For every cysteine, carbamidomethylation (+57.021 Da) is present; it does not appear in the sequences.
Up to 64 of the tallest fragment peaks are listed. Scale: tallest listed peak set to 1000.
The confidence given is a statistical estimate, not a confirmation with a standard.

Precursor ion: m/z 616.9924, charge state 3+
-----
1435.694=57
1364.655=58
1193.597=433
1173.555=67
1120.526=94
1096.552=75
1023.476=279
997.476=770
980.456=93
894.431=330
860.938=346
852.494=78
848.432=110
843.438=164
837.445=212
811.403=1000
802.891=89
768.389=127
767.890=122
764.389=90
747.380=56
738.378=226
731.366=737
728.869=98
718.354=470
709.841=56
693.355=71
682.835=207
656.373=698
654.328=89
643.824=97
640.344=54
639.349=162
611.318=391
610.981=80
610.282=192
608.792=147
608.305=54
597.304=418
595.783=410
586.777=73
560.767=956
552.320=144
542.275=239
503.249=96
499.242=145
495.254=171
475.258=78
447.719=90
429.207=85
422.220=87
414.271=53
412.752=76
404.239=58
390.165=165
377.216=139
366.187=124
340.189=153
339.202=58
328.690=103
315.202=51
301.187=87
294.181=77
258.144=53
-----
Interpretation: KVSVAGNPVCVKDSNFK, probability 99%
Modified residues: only the fixed ones
Error: -0.5 ppm
Share of listed intensity explained: 57%
Backbone bonds with an ion: 14 of 16
Observed mass: 1847.955 Da
Residues whose order the peaks leave open: S14-N15, F16-K17
Matched peaks: 811.403 = y15++; 997.476 = y8; 656.373 = b7; 718.354 = y13++; 1193.597 = y10; 597.304 = y10++; 611.318 = prec-NH3+++; 860.938 = y16++; 738.378 = y6; 837.445 = y7; 682.835 = y12++; 610.282 = y5; 495.254 = y4; 639.349 = b7-NH3; 499.242 = y8++; 377.216 = b8++; 768.389 = y14++ 13C; 767.890 = y14++; 328.690 = b7++; 980.456 = y8-NH3; 802.891 = y15-NH3++; 654.328 = y11++; 852.494 = b9; 294.181 = y2; 1096.552 = y9; 1364.655 = y12; 1435.694 = y13; 709.841 = y13-NH3++; 414.271 = b4; 258.144 = internal SVA; 315.202 = b3
Likely interfering peptide: LPEYPQETTR/2 at m/z 617.31, with 340.189 = b3; 503.249 = b4; 731.366 = y6; 894.431 = y7; 1023.476 = y8; 1120.526 = y9

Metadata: The specimen is from Myxococcus xanthus DK 1622. Conditions of this sample: strain: DK1622 background; material: cells. The protease used was trypsin. The measurements used Orbitrap Exploris 480 as the mass spectrometer and HCD for fragmentation.